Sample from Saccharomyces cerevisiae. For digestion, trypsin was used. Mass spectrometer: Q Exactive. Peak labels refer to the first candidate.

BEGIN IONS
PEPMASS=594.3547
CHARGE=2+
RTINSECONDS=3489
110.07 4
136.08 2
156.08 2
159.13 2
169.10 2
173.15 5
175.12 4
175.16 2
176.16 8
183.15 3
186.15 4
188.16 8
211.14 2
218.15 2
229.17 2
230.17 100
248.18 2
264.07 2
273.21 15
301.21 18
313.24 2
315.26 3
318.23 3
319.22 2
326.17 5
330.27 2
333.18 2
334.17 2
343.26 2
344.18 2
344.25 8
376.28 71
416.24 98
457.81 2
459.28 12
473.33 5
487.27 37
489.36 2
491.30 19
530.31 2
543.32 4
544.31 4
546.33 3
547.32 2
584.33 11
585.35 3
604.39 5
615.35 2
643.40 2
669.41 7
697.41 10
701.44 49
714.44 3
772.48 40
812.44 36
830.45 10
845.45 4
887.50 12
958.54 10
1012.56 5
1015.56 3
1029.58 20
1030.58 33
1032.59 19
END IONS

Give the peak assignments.
169.10: int. AP
183.15: int. PI-CO
211.14: int. PI
230.17: cleaved tag
273.21: a1
301.21: b1
326.17: int. PID
376.28: y1
416.24: b2
459.28: a3
487.27: b3
491.30: y2
584.33: b4
585.35: prec-H2O 2+
604.39: y3
669.41: a5
697.41: b5
701.44: y4
772.48: y5
812.44: b6
887.50: y6

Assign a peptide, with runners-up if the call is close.
(+229.16)-ADAPIDK(+229.16) (confidence 99%)

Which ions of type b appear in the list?
b1, b2, b3, b4, b5 and b6.

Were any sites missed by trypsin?
No, none.